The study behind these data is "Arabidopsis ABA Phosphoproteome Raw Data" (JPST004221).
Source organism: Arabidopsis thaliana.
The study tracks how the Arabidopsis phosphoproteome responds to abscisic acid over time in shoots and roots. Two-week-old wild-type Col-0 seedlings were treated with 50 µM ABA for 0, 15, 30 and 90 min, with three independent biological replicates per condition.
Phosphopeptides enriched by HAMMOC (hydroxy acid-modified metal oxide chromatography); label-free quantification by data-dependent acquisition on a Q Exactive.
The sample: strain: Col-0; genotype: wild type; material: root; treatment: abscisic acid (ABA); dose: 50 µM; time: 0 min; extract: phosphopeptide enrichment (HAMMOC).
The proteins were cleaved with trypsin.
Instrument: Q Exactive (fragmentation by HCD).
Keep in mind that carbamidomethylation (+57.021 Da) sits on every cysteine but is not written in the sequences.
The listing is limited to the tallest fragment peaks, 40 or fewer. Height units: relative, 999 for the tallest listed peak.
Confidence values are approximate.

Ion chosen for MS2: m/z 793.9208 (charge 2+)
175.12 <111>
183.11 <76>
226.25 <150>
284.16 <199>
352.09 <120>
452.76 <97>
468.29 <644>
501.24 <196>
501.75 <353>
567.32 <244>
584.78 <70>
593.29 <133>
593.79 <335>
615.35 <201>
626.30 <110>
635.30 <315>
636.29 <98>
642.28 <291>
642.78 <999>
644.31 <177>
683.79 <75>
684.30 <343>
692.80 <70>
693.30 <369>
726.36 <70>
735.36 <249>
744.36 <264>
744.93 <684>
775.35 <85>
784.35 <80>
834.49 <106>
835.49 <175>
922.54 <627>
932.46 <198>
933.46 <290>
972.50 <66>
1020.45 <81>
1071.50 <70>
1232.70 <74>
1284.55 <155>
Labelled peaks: 175.12 y1; 615.35 y5; 922.54 y8; 972.50 b8; 452.76 y8-H2O²⁺; 1232.70 y11-H3PO4; 567.32 b5-H3PO4; 744.93 prec-H3PO4²⁺
Peptide call: KQQS(+79.97)LPPIPLETR 90%
Monoisotopic mass: 1585.8229 Da
Precursor error: +2.6 ppm
Explained intensity: 23%
Bond coverage: 3 of 12
Order taken from the database: K1-L5, P6-I8, P9-T12